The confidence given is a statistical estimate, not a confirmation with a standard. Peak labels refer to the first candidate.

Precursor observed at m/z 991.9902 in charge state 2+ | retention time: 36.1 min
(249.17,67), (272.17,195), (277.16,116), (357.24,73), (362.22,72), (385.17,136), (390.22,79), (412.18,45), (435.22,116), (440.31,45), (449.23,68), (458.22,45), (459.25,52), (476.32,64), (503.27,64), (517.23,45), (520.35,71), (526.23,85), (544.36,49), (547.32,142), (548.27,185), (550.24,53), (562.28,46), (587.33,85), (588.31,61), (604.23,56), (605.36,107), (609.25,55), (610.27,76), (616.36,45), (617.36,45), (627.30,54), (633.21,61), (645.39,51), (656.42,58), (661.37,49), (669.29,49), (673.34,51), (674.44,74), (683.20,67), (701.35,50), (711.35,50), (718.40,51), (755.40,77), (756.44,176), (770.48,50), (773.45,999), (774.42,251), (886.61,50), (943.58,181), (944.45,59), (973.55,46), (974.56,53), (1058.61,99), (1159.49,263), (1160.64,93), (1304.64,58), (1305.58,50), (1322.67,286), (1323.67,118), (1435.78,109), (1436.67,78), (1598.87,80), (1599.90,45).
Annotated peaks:
362.22: y3 +NTK
476.32: y4 +N
547.32: y5 +A
773.45: y7 +PE
886.61: y8 +I
943.58: y9 +G
1058.61: y10 +D
1159.49: y11 +T
1322.67: y12 +Y
1435.78: y13 +L
718.40: y13++
1598.87: y14 +Y
272.17: b3 +GDV
385.17: b4 +I
548.27: b5 +Y
661.37: b6 +L
458.22: y4-H2O
459.25: y4-NH3
755.40: y7-H2O
756.44: y7-NH3
1304.64: y12-H2O
357.24: a4
520.35: a5
774.42: y7 isotope
944.45: y9 isotope
1160.64: y11 isotope
1323.67: y12 isotope
1599.90: y14 isotope
Top hit: GDVIYLYTDGIPEANNTK
Probability: 99%
PTMs: none; Elemental formula: C88H135N21O31; Monoisotopic mass: 1981.9633 Da; Precursor error: +1.3 ppm; Share of listed intensity explained: 64%; Bond coverage: 12 of 17; Precursor neutral mass: 1981.966 Da

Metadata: Pooled cell aggregates bead-beaten, 30 kDa filter washed, FASP with DTT/iodoacetamide and trypsin; nanoLC C18 30 min gradient, Orbitrap Fusion Lumos positive ESI data-dependent acquisition, label-free. Recorded for this sample: organism: enrichment culture (Acetobacterium wieringae and Comamonas sp.); material: cells; medium: H2/bicarbonate minimal medium; treatment: no isoprene; time: 10 days. The digesting enzyme was trypsin. Setup: Orbitrap Fusion Lumos, HCD. Fragment m/z values are accurate only to about 0.5.